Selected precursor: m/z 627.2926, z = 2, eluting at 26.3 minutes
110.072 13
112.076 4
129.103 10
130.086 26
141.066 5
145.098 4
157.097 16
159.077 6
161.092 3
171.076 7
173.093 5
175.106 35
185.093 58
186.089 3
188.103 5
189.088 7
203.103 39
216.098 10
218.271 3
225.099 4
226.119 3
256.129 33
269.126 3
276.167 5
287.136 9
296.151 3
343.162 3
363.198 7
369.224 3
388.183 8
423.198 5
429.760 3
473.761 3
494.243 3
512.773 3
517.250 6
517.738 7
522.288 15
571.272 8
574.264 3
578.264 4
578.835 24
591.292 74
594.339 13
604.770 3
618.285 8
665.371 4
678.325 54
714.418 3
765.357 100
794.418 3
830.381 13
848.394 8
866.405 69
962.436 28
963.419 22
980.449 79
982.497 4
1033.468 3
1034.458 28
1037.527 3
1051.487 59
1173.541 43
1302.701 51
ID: TTANTSSPMSTR
Assignment confidence: confident, 99%
Modified residues: none; Protein: Uncharacterized protein C11orf24 (C11orf24, Q96F05); Order taken from the database: T11-R12
Peak annotations:
145.098,int(TA-CO)
161.092,int(TS-CO)
171.076,int(TS-H2O)
173.093,int(TA)
175.106,a2
185.093,b2-H2O
186.089,int(AN)
188.103,int(NT-CO)
189.088,int(TS)
203.103,b2
216.098,int(NT)
256.129,b3-H2O
269.126,int(TAN-H2O)
276.167,y2
287.136,int(TAN)
363.198,y3
388.183,b4
494.243,y4
517.738,y10-NH3++
574.264,y5-NH3
591.292,y5
618.285,prec-H2O++
678.325,y6
765.357,y7
848.394,y8-H2O
866.405,y8
962.436,y9-H2O
963.419,y9-NH3
980.449,y9
1033.468,y10-H2O
1034.458,y10-NH3
1051.487,y10

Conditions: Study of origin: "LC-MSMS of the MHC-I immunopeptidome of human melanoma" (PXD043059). Organism(s): Homo sapiens. Sample conditions: extract: MHC class I immunoprecipitated peptides. Enzyme: none (no digestion step). Note that the instrument was orbitrap.